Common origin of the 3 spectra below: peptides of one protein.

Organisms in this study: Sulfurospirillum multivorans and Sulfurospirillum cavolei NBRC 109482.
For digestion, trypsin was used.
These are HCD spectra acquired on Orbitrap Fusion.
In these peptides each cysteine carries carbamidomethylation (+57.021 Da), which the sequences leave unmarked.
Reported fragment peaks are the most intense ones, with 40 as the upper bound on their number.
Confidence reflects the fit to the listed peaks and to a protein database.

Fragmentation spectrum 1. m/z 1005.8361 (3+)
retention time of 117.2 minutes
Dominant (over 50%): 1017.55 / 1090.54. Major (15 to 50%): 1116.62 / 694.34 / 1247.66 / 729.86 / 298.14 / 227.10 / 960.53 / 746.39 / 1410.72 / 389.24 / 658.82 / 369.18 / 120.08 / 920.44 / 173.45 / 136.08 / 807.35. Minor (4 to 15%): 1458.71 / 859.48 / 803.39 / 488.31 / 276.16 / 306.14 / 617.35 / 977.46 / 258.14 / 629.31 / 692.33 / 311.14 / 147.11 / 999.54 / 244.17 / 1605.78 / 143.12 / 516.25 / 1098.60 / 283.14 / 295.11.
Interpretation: GILDGKYDDLPEAAFYMVGTIEEVIEK
Est. probability: 99%
What each peak is: 120.08 immonium F | 136.08 immonium Y | 143.12 a2 | 147.11 y1 | 227.10 internal-PE | 258.14 y2-H2O | 276.16 y2 | 283.14 internal-FY-CO | 295.11 internal-YM | 298.14 internal-PEA | 311.14 internal-FY | 369.18 internal-PEAA | 389.24 y3 | 488.31 y4 | 516.25 internal-PEAAF | 617.35 y5 | 658.82 b12^2 | 694.34 b13^2 | 729.86 b14^2 | 746.39 y6 | 803.39 b15^2 | 859.48 y7 | 960.53 y8 | 977.46 b9 | 999.54 y9-H2O | 1017.55 y9 | 1090.54 b10 | 1098.60 y10-H2O | 1116.62 y10 | 1247.66 y11 | 1410.72 y12 | 1458.71 b14 | 1605.78 b15

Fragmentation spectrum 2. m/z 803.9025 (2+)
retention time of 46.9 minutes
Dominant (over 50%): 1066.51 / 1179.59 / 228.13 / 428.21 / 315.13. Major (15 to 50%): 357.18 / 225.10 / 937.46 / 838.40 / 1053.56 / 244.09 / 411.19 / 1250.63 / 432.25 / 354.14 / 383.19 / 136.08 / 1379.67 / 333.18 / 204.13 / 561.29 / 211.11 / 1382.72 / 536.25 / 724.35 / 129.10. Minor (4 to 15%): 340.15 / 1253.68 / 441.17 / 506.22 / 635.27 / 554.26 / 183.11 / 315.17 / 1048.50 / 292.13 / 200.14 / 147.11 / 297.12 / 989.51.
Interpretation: INEAIEVNYEVEGK
Est. probability: 99%
What each peak is: 129.10 y1-H2O | 136.08 immonium Y | 147.11 y1 | 200.14 a2 | 204.13 y2 | 211.11 b2-NH3 | 228.13 b2 | 244.09 internal-NE | 297.12 internal-NEA-H2O | 315.13 internal-NEA | 315.17 y3-H2O | 333.18 y3 | 340.15 b3-NH3 | 357.18 b3 | 411.19 b4-NH3 | 428.21 b4 | 432.25 y4 | 506.22 internal-EVNY | 561.29 y5 | 724.35 y6 | 838.40 y7 | 937.46 y8 | 1048.50 y9-H2O | 1066.51 y9 | 1179.59 y10 | 1250.63 y11 | 1379.67 y12

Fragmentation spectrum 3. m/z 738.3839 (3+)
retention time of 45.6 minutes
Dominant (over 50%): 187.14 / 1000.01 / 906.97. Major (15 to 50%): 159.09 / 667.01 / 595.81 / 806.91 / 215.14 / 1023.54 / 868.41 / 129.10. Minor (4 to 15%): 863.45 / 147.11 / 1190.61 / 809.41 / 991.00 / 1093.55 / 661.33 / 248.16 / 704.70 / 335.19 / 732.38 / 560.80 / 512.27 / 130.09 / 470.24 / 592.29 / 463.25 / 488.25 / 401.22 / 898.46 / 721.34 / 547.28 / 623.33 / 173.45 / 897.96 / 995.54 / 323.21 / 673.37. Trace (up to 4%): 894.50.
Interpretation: TLWSIHREPPKFEEQSTK
Est. probability: 99%
What each peak is: 129.10 y1-H2O | 130.09 y1-NH3 | 147.11 y1 | 187.14 a2 | 215.14 b2 | 248.16 y2 | 323.21 internal-PPK | 335.19 y3 | 401.22 b3 | 463.25 y4 | 470.24 b4-H2O | 488.25 b4 | 512.27 b8^2 | 547.28 y9^2 | 560.80 b9^2 | 592.29 y5 | 595.81 y10^2 | 667.01 y16^3 | 673.37 b11^2 | 704.70 y17^3 | 721.34 y6 | 732.38 precursor-H2O^3 | 806.91 y13^2 | 863.45 y14^2 | 868.41 y7 | 894.50 b7 | 897.96 y15-H2O^2 | 898.46 y15-NH3^2 | 906.97 y15^2 | 991.00 y16-H2O^2 | 995.54 a8 | 1000.01 y16^2 | 1023.54 b8 | 1093.55 y9 | 1190.61 y10

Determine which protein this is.
ATP synthase subunit beta (atpD, A0AA86AK08, Sulfurospirillum multivorans).

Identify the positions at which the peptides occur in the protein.
INEAIEVNYEVEGK (24-37), TLWSIHREPPKFEEQSTK (108-125), GILDGKYDDLPEAAFYMVGTIEEVIEK (433-459).

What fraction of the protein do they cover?
Coverage = 59/465 residues = 13%.